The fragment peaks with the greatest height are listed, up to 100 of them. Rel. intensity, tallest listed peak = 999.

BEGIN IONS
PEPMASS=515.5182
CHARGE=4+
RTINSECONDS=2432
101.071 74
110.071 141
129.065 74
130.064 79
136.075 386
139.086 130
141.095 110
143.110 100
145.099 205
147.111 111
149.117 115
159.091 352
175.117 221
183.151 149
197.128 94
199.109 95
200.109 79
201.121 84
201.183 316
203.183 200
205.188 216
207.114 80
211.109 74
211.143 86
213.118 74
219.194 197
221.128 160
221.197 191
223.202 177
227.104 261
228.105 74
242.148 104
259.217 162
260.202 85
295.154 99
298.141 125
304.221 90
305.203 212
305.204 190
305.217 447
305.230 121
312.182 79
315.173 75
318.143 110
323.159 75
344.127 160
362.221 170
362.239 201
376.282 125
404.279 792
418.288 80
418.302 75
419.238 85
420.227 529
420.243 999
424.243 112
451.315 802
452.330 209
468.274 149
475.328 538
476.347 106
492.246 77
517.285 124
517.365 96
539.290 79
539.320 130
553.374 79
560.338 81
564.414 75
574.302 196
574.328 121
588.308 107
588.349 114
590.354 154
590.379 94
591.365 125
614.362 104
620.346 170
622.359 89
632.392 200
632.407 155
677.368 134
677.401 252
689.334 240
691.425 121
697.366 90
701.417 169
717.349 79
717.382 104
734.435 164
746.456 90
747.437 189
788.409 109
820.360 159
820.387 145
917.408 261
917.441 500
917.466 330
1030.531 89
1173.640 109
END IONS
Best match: [+304.2054]-DPAEALQLPMDYVHR - 0.99
PTMs: an iTRAQ 8-plex tag on the N-terminus
Chemical formula: C84[13C]7H143N24[15N]O27S
Theoretical neutral mass: 2058.0511 Da
Explained intensity: 24%
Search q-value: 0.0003
Protein: Phenylalanine--tRNA ligase alpha subunit (FARSA, A0ABI8ARW3)
Location: 281-295
Ions assigned: {"420.243": "b(1)", "917.441": "y(7)", "305.217": "whole tag", "136.075": "immonium Y", "689.334": "y(5)", "175.117": "y(1)", "574.302": "y(4)", "820.387": "y(6)", "110.071": "immonium H", "298.141": "internal PAE", "517.285": "b(2)", "788.409": "b(5)", "717.382": "b(4)", "295.154": "y(2)-NH3", "1030.531": "y(8)", "560.338": "a(3)", "312.182": "y(2)", "101.071": "immonium Q"}

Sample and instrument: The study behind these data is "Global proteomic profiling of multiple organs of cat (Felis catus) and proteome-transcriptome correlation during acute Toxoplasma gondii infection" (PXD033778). The analysed material came from Felis catus. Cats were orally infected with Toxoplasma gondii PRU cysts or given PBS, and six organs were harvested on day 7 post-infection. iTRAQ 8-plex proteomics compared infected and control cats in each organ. Experimental condition: time: 7 days post-infection. For digestion, trypsin was used. Data acquired on TripleTOF 5600.